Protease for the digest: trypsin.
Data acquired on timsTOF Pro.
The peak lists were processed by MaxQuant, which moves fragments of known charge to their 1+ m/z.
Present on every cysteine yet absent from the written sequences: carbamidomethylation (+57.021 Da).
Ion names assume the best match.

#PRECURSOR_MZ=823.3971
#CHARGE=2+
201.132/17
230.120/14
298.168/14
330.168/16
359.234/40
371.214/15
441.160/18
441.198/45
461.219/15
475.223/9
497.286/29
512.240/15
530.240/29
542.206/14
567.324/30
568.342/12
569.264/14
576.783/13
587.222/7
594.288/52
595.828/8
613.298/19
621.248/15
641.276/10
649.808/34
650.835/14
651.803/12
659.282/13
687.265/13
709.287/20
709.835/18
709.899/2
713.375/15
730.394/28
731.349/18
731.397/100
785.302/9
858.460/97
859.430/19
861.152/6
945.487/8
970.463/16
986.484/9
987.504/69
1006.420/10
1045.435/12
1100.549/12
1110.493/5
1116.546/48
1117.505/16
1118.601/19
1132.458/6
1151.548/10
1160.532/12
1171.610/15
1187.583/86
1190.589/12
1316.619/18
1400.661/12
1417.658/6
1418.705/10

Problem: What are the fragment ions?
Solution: {"330.168": "b3", "359.234": "y3", "441.198": "b4-H2O", "512.240": "b5-H2O", "530.240": "b5", "567.324": "y5", "594.288": "y10(2+)", "641.276": "b6-H2O", "649.808": "y11-H2O(2+)", "659.282": "b6", "713.375": "y6-NH3", "730.394": "y6", "858.460": "y7", "970.463": "y8-NH3", "987.504": "y8", "1116.546": "y9", "1132.458": "b10-H2O", "1187.583": "y10", "1316.619": "y11", "1400.661": "y12-NH3", "1417.658": "y12"}

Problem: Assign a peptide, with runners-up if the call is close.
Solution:
1. DLTEAEEQYAHALR [99%]

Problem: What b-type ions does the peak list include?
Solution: b3, b5 and b6.